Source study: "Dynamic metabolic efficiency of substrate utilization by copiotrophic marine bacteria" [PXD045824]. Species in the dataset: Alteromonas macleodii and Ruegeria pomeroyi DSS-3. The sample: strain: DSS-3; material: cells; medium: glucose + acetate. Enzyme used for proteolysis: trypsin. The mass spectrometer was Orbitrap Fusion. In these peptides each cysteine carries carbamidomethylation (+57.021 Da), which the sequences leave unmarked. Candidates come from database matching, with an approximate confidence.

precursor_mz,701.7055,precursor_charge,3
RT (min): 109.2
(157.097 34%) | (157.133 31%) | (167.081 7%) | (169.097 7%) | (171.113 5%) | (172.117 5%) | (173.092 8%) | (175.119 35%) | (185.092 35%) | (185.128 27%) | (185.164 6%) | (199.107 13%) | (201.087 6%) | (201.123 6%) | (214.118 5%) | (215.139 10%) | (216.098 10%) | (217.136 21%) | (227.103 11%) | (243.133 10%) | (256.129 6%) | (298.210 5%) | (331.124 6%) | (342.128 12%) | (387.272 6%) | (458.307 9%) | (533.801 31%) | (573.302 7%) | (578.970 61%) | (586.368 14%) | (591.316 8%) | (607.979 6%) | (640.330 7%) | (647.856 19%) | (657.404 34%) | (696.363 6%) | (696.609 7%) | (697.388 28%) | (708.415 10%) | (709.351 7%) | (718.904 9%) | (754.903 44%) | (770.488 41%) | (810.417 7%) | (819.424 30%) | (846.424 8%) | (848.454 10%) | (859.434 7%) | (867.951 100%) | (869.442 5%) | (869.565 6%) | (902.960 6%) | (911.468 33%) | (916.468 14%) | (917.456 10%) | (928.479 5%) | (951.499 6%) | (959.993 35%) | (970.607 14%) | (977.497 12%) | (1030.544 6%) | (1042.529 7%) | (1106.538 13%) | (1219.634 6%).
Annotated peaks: y1+ +R at 175.12; y6+ at 708.42; y9++ +MAR at 533.80; y10++ +D at 591.32; y11++ +L at 647.86; y12++ +V at 697.39; y13++ +D at 754.90; y14++ +E at 819.42; y15++ +P at 867.95; y16++ +S at 911.47; y16+++ at 607.98; y17++ +P at 959.99; y17+++ at 640.33; b2+ +LA at 185.13; y14-H2O++ at 810.42; y15-NH3++ at 859.43; y16-NH3++ at 902.96; a2+ at 157.13; int. PS-CO at 157.10; int. PS-H2O at 167.08; int. AP at 169.10; int. PS at 185.09; int. PE-CO at 199.11; int. LS at 201.12; int. PE at 227.10; int. APS at 256.13; int. PED at 342.13
Putative peptide: LAPSPEDVLDMARPVLSHR
Confidence in the match: very strong, 99%
Formula: C91H151N27O28S
Calculated mass: 2102.0943 Da
Precursor mass error: +0.2 ppm
Intensity explained: 59%
Organism: Ruegeria pomeroyi
Neutral mass: 2102.095 Da
Looks chimeric with: TNDEAGDGTTTATVLAQAIVR, 3+, precursor 702.02. Ions: b2+ at 216.10; b3+ at 331.12; y3+ at 387.27; y4+ at 458.31; y5+ at 586.37; y6+ at 657.40; y7+ at 770.49; y9+ at 970.61